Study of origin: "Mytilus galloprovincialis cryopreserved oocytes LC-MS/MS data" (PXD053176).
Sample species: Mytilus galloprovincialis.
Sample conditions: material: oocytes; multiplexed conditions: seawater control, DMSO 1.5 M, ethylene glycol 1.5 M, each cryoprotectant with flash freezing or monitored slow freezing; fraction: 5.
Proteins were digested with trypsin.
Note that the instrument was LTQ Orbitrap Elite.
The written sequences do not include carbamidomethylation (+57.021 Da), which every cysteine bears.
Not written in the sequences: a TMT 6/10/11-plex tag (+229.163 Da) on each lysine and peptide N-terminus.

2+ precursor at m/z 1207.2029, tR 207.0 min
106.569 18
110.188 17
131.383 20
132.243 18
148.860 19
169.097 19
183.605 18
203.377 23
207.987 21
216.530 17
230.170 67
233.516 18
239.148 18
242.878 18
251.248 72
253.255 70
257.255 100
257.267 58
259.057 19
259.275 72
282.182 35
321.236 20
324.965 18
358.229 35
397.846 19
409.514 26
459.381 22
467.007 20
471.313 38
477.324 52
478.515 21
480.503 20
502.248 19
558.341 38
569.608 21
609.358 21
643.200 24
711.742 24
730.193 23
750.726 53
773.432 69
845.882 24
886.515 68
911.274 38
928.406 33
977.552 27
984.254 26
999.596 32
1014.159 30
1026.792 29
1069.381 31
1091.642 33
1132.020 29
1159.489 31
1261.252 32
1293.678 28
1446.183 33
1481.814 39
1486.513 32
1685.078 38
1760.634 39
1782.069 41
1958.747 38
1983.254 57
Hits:
#1 QLSQSLLPAIVELAEDTK - 90%
Molecular formula: C102[13C]8H187N23[15N]2O34 | Calculated mass: 2412.3881 Da | Intensity explained: 19% | Bond coverage: 7 of 17 | Protein: Serine/threonine-protein phosphatase 2A regulatory subunit A (MGAL_10B028679, A0A8B6HB25) | Location: 400-417 | Observed mass: 2412.391 Da
Ions assigned: 477.324: y2, 358.229: b1, 471.313: b2, 558.341: b3, 773.432: b5, 886.515: b6, 999.596: b7, 230.170: whole tag